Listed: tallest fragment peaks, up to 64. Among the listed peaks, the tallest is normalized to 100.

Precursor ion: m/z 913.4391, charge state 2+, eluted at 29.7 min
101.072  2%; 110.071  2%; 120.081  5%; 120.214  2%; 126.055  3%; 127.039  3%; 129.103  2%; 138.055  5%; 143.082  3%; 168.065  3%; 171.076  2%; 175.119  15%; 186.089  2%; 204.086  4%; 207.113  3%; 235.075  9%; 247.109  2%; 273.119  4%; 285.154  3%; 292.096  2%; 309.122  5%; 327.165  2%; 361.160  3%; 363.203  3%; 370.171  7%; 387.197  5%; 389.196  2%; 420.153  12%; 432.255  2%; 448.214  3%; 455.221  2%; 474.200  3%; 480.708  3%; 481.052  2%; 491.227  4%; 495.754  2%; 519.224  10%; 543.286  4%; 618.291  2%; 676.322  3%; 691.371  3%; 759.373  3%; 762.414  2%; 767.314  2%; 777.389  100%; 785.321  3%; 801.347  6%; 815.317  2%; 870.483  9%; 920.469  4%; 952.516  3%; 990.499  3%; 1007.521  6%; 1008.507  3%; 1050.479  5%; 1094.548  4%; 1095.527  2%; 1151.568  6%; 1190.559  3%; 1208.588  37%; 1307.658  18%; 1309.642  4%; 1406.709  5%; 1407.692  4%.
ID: M[Oxidation]SGQVVGGSSGTASTAGTVR, almost certain
PTMs: oxidation on M1 | Calculated mass: 1824.8636 Da | Bonds covered: 13 of 19 | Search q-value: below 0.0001 | Order not fixed by the main ion series: M1-S2, G11-T12, S14-A16, G17-V19
Peak identities: 1208.588 (y14) | 1307.658 (y15) | 175.119 (y1) | 420.153 (b4) | 519.224 (b5) | 235.075 (b2) | 1151.568 (y13) | 1007.521 (y11) | 801.347 (b9-H2O) | 1406.709 (y16) | 491.227 (a5) | 1094.548 (y12) | 920.469 (y10) | 273.119 (int(SGQ)) | 285.154 (int(GQV)) | 691.371 (y7) | 990.499 (y11-NH3) | 759.373 (y17-NH3++) | 1190.559 (y14-H2O) | 432.255 (y4) | 292.096 (b3) | 495.754 (y11-NH3++) | 171.076 (b2-CH4SO) | 762.414 (y8) | 101.072 (Q immonium) | 618.291 (b6)

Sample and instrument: The biological material was derived from Drosophila melanogaster. Proteolysis: trypsin. Precursors were fragmented using HCD; instrument: Q Exactive.